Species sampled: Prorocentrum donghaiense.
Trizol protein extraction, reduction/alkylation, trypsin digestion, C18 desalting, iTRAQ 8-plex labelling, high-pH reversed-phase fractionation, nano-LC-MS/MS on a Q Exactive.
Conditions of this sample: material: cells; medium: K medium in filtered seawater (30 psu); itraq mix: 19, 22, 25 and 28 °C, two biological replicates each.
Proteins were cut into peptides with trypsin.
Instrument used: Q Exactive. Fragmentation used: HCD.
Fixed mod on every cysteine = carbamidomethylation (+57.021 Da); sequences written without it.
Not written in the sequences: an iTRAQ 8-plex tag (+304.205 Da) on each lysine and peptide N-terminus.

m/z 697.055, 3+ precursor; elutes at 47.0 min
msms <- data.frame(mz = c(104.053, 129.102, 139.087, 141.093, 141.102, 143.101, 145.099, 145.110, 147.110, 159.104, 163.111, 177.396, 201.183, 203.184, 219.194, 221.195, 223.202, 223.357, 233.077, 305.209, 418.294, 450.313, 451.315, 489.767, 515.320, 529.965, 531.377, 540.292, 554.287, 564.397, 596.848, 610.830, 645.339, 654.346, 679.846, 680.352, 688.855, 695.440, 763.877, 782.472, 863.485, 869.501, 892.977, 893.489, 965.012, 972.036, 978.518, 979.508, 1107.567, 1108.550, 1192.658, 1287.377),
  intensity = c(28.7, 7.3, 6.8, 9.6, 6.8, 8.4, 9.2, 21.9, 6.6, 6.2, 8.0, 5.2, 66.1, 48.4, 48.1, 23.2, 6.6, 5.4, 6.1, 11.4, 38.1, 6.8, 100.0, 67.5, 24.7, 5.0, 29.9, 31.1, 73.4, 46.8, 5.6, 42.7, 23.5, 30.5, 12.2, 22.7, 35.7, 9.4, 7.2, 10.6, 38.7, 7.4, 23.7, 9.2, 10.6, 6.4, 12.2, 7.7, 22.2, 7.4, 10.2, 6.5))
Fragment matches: 451.32 [y1 +K] | 564.40 [y2 +I] | 695.44 [y3 +M] | 782.47 [y4 +S] | 869.50 [y5 +S] | 978.52 [b6] | 489.77 [b6++] | 1107.57 [b7 +E] | 554.29 [b7++] | 610.83 [b8++ +L] | 654.35 [b9++ +S] | 515.32 [b2-NH3] | 645.34 [b9-H2O++] | 688.86 [b10-H2O++] | 104.05 [immonium M] | 305.21 [tag ion]
Match: ARPFSDELSSMIK
Probability correct: 0.99
Also possible: none in contention
Molecular formula: C78[13C]14H153N23[15N]2O27S
Matched intensity: 49%
Backbone bonds with an ion: 7 of 12